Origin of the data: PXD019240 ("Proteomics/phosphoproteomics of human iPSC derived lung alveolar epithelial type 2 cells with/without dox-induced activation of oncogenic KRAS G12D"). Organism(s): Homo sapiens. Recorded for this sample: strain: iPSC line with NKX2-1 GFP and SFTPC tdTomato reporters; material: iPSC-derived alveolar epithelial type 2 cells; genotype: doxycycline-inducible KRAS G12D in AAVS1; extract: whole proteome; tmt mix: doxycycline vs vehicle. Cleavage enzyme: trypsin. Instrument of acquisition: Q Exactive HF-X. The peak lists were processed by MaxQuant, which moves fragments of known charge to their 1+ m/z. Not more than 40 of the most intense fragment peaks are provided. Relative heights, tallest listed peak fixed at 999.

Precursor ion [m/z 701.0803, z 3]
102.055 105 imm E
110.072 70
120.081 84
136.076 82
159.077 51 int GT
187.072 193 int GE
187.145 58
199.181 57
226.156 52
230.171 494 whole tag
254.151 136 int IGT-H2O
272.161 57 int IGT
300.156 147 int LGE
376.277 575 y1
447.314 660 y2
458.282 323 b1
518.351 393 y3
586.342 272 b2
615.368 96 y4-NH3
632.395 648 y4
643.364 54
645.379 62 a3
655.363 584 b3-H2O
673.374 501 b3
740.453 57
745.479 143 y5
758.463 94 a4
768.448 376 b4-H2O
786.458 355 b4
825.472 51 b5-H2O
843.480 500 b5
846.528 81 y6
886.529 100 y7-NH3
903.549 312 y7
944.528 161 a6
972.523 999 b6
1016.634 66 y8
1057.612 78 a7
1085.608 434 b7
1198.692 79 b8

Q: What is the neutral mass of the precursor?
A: Multiplying (m/z − 1.00728) by 3 gives a neutral mass of 2100.219 Da.

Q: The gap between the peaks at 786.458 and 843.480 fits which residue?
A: Gap 57.022: glycine (G), residue mass 57.021.

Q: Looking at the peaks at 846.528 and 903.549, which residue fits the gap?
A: Spacing 57.021 -> glycine (G), residue mass 57.021.

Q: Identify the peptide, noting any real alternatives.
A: [TMT6plex]-K[Succinyl]QSLGELIGTLNAAK[TMT6plex] (confidence 0.90)

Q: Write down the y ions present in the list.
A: y1, y2, y3, y4, y5, y6, y7 and y8.

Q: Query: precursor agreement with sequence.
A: From the calculated m/z, 701.0805, an error of -0.3 ppm follows.

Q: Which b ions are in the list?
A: b1, b2, b3, b4, b5, b6, b7 and b8.

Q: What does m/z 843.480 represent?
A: The ion at m/z 843.480 is b5, corresponding to the first 5 residues (KQSLG), charge 1+.